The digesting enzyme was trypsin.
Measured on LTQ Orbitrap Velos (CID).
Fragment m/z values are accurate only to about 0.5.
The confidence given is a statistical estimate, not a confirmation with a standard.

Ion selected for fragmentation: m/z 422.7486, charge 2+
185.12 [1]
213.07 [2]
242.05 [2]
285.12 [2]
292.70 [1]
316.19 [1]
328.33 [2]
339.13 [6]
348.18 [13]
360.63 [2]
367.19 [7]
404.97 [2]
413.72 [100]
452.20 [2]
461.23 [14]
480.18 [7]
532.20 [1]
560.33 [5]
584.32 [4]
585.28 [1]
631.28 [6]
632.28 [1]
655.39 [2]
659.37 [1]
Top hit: QGVVISNK
Conf.: 0.99
Next best: none in contention
Modified residues: none; Elemental formula: C36H65N11O12; Monoisotopic mass: 843.4814 Da; Precursor error: +1.5 ppm; Explained intensity: 81%; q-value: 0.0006; Stretches of unproven order: Q1-V3, N7-K8
Fragment matches: y3 at 348.18 | b4-NH3 at 367.19 | prec-H2O²⁺ at 413.72 | y4 at 461.23 | b5-NH3 at 480.18 | y5 at 560.33 | b6 at 584.32 | b6 isotope at 585.28